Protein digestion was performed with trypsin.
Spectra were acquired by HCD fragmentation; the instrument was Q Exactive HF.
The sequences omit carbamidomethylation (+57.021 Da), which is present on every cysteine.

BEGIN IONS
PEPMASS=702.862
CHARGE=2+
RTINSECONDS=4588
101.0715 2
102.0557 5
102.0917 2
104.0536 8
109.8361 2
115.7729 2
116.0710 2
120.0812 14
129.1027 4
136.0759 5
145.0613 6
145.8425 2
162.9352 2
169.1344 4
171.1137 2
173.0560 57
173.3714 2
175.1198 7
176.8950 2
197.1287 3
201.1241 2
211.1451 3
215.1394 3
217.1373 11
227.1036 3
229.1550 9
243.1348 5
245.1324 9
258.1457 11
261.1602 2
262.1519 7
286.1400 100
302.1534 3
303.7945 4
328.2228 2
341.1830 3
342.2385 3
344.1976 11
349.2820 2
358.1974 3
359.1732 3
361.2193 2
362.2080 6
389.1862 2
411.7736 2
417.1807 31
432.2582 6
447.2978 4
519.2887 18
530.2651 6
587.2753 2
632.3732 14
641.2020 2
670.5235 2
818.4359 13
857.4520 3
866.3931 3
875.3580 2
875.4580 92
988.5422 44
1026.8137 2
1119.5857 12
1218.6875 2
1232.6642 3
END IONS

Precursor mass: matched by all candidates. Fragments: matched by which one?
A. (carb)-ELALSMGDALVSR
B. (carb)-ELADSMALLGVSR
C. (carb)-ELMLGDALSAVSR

C - (carb)-ELMLGDALSAVSR. Compare the matched b and y ions: 7 for A, 7 for B and 15 for C.

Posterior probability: 0.90
Assignments: imm(E) = 102.06, imm(M) = 104.05, a1 = 145.06, int(LG) = 171.11, b1 = 173.06, y1 = 175.12, int(LS) = 201.12, int(LM-28) = 217.14, int(LM) = 245.13, a2 = 258.15, y2 = 262.15, b2 = 286.14, int(MLG) = 302.15, y3 = 361.22, a3 = 389.19, b3 = 417.18, y4 = 432.26, y5 = 519.29, b4 = 530.27, y6 = 632.37, y8 = 818.44, y9-18 = 857.45, y9 = 875.46, y10 = 988.54, y11 = 1119.59, y12 = 1232.66